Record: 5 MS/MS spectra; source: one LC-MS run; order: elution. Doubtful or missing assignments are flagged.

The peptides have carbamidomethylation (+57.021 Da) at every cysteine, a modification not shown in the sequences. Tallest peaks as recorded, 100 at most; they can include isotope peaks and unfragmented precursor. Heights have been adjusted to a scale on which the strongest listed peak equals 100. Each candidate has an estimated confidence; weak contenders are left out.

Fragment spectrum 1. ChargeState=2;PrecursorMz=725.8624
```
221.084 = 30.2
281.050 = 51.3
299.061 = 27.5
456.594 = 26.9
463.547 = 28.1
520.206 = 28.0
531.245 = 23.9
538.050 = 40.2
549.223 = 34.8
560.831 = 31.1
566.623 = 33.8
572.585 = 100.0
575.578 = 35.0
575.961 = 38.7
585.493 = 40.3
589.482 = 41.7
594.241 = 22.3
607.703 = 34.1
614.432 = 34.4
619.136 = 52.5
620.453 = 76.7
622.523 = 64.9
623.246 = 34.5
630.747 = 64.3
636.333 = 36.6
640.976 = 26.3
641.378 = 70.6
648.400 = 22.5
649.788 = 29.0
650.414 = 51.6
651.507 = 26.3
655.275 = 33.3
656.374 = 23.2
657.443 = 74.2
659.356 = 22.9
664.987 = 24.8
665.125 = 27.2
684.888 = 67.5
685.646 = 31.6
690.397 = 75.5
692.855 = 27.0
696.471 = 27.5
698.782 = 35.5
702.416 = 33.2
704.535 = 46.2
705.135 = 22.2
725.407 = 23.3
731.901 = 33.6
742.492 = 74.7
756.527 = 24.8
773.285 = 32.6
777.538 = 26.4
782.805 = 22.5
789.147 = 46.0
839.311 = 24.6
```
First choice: no reliable match

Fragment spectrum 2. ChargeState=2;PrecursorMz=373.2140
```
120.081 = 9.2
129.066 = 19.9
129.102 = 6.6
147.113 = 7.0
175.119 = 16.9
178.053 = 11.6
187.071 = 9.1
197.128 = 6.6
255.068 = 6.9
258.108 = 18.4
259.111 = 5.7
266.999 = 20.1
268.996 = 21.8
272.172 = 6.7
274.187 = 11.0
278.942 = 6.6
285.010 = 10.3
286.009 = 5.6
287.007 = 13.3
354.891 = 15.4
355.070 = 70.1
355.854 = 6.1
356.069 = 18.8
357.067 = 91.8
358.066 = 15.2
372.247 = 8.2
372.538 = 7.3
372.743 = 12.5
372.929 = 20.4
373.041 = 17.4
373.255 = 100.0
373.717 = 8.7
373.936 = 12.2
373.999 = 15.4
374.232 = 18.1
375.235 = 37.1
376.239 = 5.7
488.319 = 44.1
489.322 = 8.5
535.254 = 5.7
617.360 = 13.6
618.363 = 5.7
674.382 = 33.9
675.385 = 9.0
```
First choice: AGEITVR
Estimated confidence: 95%
Runners-up: none in contention
Formula: C31H56N10O11; Mass error: +0.6 ppm; Order taken from the database: none
Fragment ions:
175.119 → y1
274.187 → y2
375.235 → y3
488.319 → y4
617.360 → y5
674.382 → y6
129.066 → b2
258.108 → b3
259.111 → b3 13C
376.239 → y3 13C
489.322 → y4 13C
618.363 → y5 13C
675.385 → y6 13C

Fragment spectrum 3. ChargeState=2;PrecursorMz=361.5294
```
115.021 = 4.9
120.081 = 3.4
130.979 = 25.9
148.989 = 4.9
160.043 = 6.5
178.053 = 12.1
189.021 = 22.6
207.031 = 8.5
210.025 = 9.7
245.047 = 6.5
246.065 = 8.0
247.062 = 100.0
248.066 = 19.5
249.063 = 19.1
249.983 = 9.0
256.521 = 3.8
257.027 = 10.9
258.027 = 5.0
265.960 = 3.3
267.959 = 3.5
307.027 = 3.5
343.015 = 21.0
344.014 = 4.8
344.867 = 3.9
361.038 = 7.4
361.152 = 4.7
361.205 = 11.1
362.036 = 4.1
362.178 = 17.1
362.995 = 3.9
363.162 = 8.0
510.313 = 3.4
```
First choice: unknown

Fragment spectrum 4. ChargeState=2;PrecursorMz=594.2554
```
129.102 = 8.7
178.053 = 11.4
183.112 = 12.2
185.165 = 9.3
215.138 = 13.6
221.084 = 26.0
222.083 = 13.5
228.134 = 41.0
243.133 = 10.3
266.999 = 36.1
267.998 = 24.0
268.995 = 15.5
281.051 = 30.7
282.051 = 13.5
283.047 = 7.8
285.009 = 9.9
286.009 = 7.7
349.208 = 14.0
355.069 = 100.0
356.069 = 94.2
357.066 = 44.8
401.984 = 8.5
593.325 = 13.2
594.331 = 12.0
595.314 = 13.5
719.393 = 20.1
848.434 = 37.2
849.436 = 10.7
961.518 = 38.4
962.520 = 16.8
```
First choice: unassigned

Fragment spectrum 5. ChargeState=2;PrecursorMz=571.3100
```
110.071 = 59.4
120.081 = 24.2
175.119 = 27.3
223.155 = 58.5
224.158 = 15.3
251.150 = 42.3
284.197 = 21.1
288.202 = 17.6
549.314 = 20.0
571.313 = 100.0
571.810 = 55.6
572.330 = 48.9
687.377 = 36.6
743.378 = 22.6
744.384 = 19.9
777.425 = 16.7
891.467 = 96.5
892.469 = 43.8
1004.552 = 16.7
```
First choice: HINIDQFVR
Estimated confidence: 95%
Runners-up: none in contention
Formula: C51H80N16O14; Mass error: +1.3 ppm; Order taken from the database: I4-D5, Q6-V8
Fragment ions:
175.119 → y1
549.314 → y4
777.425 → y6
891.467 → y7
1004.552 → y8
251.150 → b2
223.155 → a2
571.313 → precursor²⁺
110.071 → imm. H
120.081 → imm. F
224.158 → a2 13C
571.810 → precursor²⁺ 13C
892.469 → y7 13C

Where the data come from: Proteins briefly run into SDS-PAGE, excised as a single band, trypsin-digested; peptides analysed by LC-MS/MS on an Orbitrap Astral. Recorded for this sample: material: biological traces on historical clothing; extract: SDS-PAGE single band, trypsin digest. Protein digestion was performed with trypsin. The mass spectrometer used for acquisition was Orbitrap Astral.